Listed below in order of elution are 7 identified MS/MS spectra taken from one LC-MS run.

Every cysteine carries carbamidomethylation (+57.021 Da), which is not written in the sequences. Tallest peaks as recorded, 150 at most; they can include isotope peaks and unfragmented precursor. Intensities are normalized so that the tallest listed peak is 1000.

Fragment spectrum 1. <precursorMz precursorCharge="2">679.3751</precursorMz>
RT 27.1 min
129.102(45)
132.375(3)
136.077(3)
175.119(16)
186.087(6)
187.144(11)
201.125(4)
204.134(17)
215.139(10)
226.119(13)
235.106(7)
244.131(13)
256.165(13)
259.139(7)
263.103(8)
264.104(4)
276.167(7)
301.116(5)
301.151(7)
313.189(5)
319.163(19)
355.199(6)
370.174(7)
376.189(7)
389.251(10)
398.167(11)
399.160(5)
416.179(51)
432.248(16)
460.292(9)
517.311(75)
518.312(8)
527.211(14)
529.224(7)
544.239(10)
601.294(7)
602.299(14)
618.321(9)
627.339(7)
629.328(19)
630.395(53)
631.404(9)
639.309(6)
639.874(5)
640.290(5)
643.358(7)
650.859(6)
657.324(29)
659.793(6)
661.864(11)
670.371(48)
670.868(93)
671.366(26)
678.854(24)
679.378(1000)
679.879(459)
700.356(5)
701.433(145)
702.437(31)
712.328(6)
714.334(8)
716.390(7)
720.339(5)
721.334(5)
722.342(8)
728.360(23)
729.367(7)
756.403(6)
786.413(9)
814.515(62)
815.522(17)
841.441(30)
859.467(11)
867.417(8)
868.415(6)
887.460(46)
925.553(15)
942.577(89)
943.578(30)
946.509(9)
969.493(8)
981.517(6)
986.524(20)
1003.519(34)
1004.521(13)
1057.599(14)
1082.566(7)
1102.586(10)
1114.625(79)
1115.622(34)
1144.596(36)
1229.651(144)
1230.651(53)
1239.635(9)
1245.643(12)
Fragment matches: [(175.119, "y1 +R"), (276.167, "y2 +T"), (389.251, "y3 +L"), (460.292, "y4 +A"), (517.311, "y5 +G"), (630.395, "y6 +I"), (701.433, "y7 +A"), (814.515, "y8 +I"), (942.577, "y9 +Q"), (1057.599, "y10 +D"), (1114.625, "y11 +G"), (1229.651, "y12 +D"), (244.131, "b2 +KD"), (301.151, "b3 +G"), (416.179, "b4 +D"), (544.239, "b5 +Q"), (657.324, "b6 +I"), (728.360, "b7 +A"), (841.441, "b8 +I"), (969.493, "b10 +GA"), (259.139, "y2-NH3"), (925.553, "y9-NH3"), (226.119, "b2-H2O"), (398.167, "b4-H2O"), (527.211, "b5-NH3"), (639.309, "b6-H2O"), (640.290, "b6-NH3"), (629.328, "a6"), (670.371, "prec-H2O++"), (670.868, "prec-NH3++"), (679.378, "prec++"), (187.144, "int. LT-CO"), (215.139, "int. LT"), (301.116, "int. GDQ"), (313.189, "int. QIA"), (518.312, "y5 isotope"), (631.404, "y6 isotope"), (671.366, "prec-NH3++ isotope"), (679.879, "prec++ isotope"), (702.437, "y7 isotope"), (729.367, "b7 isotope"), (815.522, "y8 isotope"), (943.578, "y9 isotope"), (1115.622, "y11 isotope"), (1230.651, "y12 isotope")]
Peptide candidates:
* KDGDQIAIGALTR | 99%
Taxon: Ferrimicrobium acidiphilum

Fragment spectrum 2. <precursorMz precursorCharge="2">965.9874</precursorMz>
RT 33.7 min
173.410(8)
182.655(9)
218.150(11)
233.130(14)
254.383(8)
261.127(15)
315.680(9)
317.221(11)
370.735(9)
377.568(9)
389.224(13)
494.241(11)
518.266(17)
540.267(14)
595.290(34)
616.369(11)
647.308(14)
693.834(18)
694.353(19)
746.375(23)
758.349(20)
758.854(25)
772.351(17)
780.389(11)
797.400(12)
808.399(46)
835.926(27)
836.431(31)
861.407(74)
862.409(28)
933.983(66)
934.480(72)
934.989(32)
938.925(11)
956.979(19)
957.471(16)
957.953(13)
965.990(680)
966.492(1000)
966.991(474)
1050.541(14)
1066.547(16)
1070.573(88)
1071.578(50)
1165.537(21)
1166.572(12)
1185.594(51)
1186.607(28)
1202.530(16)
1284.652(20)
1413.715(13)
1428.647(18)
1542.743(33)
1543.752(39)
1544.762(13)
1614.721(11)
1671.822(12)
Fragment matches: [(218.150, "y2 +AK"), (317.221, "y3 +V"), (616.369, "y6 +AEV"), (1070.573, "y10"), (1185.594, "y11 +D"), (1284.652, "y12 +V"), (1413.715, "y13 +E"), (1542.743, "y14 +E"), (835.926, "y15++ +K"), (261.127, "b2 +M(ox)L"), (389.224, "b3 +K"), (518.266, "b4 +E"), (647.308, "b5 +E"), (746.375, "b6 +V"), (861.407, "b7 +D"), (1202.530, "b10 +PED"), (693.834, "b12++ +IA"), (758.349, "b13++ +E"), (797.400, "b7-CH4SO"), (233.130, "a2"), (956.979, "prec-H2O++"), (965.990, "prec++"), (758.854, "b13++ isotope"), (836.431, "y15++ isotope"), (862.409, "b7 isotope"), (966.492, "prec++ isotope"), (966.991, "prec++ 2nd isotope"), (1071.578, "y10 isotope"), (1186.607, "y11 isotope"), (1543.752, "y14 isotope"), (1544.762, "y14 2nd isotope")]
Peptide candidates:
* M(ox)LKEEVDPEDIAEVVAK | 99%
Taxon: Ferrimicrobium acidiphilum
Looks chimeric with: GLGEM(ox)DFDELNVTTM(ox)AR, charge 2, m/z 965.93; its peaks: y4 494.241, y5 595.290, y6 694.353, y7 808.399

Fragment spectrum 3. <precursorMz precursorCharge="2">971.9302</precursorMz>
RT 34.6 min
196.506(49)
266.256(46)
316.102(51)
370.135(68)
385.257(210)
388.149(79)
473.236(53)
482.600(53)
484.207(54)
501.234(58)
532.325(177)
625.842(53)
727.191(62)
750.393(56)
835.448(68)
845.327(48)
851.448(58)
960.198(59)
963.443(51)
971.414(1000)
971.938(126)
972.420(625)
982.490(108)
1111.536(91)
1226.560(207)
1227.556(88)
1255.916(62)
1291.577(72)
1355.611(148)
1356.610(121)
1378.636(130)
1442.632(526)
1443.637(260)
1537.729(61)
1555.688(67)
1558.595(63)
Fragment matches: [(385.257, "y3 +PLR"), (532.325, "y4 +F"), (750.393, "y6 +AM(ox)"), (851.448, "y7 +T"), (982.490, "y8 +M"), (1111.536, "y9 +E"), (1226.560, "y10 +D"), (1355.611, "y11 +E"), (1442.632, "y12 +S"), (388.149, "b4"), (501.234, "b5 +I"), (1558.595, "b14"), (1378.636, "y12-CH4SO"), (1537.729, "y13-H2O"), (370.135, "b4-H2O"), (484.207, "b5-NH3"), (473.236, "a5"), (971.938, "prec++"), (1227.556, "y10 isotope"), (1356.610, "y11 isotope"), (1443.637, "y12 isotope")]
Peptide candidates:
* GQSDISEDEMTAM(ox)FPLR | 85%
* GQSDISEDEM(ox)TAMFPLR | 10%
The fragments leave the site open.
Taxon: Ferrimicrobium acidiphilum

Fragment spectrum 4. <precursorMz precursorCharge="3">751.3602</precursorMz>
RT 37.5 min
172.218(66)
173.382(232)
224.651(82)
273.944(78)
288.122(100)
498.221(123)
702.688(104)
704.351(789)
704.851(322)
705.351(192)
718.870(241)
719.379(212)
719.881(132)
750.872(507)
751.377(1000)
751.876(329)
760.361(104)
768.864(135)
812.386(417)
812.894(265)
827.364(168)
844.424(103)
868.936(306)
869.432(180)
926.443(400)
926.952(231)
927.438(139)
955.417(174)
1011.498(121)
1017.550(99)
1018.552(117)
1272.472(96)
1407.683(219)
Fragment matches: [(827.364, "y7"), (955.417, "y8 +Q"), (1407.683, "y12"), (704.351, "y12++"), (768.864, "y13++ +E"), (812.386, "y14++ +S"), (868.936, "y15++ +L"), (926.443, "y16++ +D"), (1011.498, "y18++ +GL"), (288.122, "b3 +ETG"), (760.361, "y13-NH3++"), (498.221, "b5-H2O"), (704.851, "y12++ isotope"), (705.351, "y12++ 2nd isotope"), (812.894, "y14++ isotope"), (869.432, "y15++ isotope"), (926.952, "y16++ isotope")]
Peptide candidates:
* ETGLDLSEPELIQDLHDGDR | 90%
Taxon: Ferrimicrobium acidiphilum

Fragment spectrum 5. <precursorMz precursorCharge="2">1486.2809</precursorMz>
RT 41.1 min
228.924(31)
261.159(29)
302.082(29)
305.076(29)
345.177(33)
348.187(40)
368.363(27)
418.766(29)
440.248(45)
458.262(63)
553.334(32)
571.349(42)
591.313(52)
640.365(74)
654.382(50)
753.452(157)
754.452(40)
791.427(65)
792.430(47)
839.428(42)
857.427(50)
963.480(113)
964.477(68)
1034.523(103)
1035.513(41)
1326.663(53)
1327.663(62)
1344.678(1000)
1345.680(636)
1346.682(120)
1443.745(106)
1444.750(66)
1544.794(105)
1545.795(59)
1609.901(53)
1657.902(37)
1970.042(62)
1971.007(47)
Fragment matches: [(261.159, "y2 +NK"), (348.187, "y3 +S"), (591.313, "y6 +ATA"), (791.427, "y8 +SL"), (963.480, "y10 +GD"), (1034.523, "y11 +A"), (1344.678, "y14 +PNV"), (1443.745, "y15 +V"), (1544.794, "y16 +T"), (1657.902, "y17 +L"), (1970.042, "y20 +PSQ"), (345.177, "b4"), (458.262, "b5 +I"), (571.349, "b6 +L"), (1326.663, "y14-H2O"), (1327.663, "y14-NH3"), (440.248, "b5-H2O"), (553.334, "b6-H2O"), (654.382, "b7-H2O"), (753.452, "b8-H2O"), (1609.901, "b17-H2O"), (754.452, "b8-H2O isotope"), (792.430, "y8 isotope"), (964.477, "y10 isotope"), (1345.680, "y14 isotope"), (1346.682, "y14 2nd isotope"), (1444.750, "y15 isotope"), (1545.795, "y16 isotope")]
Peptide candidates:
* GSTVILTVSSGPSQLTVPNVAGDSLATASNK | 90%
Taxon: Ferrimicrobium acidiphilum

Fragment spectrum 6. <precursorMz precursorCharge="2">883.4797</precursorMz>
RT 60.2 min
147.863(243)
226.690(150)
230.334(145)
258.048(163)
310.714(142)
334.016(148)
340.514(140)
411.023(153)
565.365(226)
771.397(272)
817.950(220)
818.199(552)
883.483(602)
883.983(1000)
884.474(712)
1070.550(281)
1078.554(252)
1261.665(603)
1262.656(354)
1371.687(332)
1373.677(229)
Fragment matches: [(771.397, "y7"), (1070.550, "y10 +ADL"), (1371.687, "y13 +GLM"), (565.365, "b6"), (883.483, "prec++"), (883.983, "prec++ isotope")]
Peptide candidates:
* LPIAGLMADLPAEELGR | 90%
Taxon: Ferrimicrobium acidiphilum

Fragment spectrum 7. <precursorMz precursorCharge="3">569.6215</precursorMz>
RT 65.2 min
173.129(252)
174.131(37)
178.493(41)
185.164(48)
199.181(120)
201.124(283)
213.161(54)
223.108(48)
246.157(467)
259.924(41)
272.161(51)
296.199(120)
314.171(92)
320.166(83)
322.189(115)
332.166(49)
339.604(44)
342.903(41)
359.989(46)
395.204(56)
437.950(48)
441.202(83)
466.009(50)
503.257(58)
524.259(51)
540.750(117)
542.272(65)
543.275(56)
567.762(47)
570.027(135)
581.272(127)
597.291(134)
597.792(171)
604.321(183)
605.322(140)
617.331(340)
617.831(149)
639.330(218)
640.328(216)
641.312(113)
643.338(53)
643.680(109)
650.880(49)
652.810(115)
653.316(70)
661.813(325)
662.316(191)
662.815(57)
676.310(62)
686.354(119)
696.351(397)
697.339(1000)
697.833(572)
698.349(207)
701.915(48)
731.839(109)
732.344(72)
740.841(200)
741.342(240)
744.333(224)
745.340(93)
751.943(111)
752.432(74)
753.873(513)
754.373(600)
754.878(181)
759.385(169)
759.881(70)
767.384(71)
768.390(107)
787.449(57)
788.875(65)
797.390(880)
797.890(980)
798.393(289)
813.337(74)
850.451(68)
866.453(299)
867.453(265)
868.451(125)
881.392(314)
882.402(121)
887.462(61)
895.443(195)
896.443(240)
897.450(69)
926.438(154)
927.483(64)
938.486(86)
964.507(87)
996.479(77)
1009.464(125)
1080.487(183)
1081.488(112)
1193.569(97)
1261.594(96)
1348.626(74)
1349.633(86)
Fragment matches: [(246.157, "y2 +AR"), (581.272, "y5 +GYD"), (744.333, "y6 +Y"), (881.392, "y7 +H"), (441.202, "y7++"), (1009.464, "y8 +Q"), (1080.487, "y9 +A"), (540.750, "y9++"), (1193.569, "y10 +L"), (597.291, "y10++"), (661.813, "y11++ +E"), (697.339, "y12++ +A"), (753.873, "y13++ +L"), (797.390, "y14++ +S"), (201.124, "b2 +IS"), (652.810, "y11-H2O++"), (788.875, "y14-NH3++"), (296.199, "b3-H2O"), (173.129, "a2"), (272.161, "int. SLA"), (314.171, "int. LAE"), (174.131, "a2 isotope"), (597.792, "y10++ isotope"), (653.316, "y11-H2O++ isotope"), (662.316, "y11++ isotope"), (662.815, "y11++ 2nd isotope"), (745.340, "y6 isotope"), (754.373, "y13++ isotope"), (754.878, "y13++ 2nd isotope"), (797.890, "y14++ isotope"), (798.393, "y14++ 2nd isotope"), (882.402, "y7 isotope"), (1081.488, "y9 isotope")]
Peptide candidates:
* ISLAELAQHYGYDAR | 99%
Taxon: Ferrimicrobium acidiphilum
Looks chimeric with: AHLPANYAGIGPFGYR, charge 3, m/z 568.63; its peaks: b3 322.189, y3 395.204, y4 542.272, b6 604.321, y5 639.330, y6 696.351, b7 767.384, y8 866.453, b9 895.443

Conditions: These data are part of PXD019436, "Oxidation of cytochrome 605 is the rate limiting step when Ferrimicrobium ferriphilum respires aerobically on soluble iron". Source species: Ferrimicrobium acidiphilum DSM 19497. The sample: strain: DSM 19497; material: cells. Proteins were cut into peptides with trypsin. The instrument in this experiment was Orbitrap Fusion; ions were fragmented by HCD.